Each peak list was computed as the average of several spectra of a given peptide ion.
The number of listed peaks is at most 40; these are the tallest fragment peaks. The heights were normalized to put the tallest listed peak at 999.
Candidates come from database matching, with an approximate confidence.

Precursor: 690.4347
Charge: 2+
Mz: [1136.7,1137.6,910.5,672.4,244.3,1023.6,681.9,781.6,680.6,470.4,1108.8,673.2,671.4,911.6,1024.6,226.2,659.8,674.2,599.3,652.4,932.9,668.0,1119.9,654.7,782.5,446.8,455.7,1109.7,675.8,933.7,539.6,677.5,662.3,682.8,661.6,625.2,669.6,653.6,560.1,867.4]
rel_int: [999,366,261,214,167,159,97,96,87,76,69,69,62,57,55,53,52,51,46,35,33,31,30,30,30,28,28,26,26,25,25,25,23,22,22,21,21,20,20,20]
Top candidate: RGIVLLEELLPK (firm)
PTMs: none; Formula: C64H114N16O17; Theoretical neutral mass: 1378.8548 Da; Explained intensity: 67%; Protein: Mitochondrial fission 1 protein (Fis1, P84817); Position in protein: 53-64; Protein's organism: Rattus norvegicus
Assigned peaks:
226.2 → y2-H2O
244.3 → y2
470.4 → y4
599.3 → y5
652.4 → b6
781.6 → b7
782.5 → b7 M+1
910.5 → b8
911.6 → b8 M+1
1023.6 → b9
1024.6 → b9 M+1
1136.7 → b10
1137.6 → b10 M+1

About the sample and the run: Species sampled: Rattus norvegicus. Peptide fragmentation: CID. The fragment scans are low resolution (about ±0.5 m/z).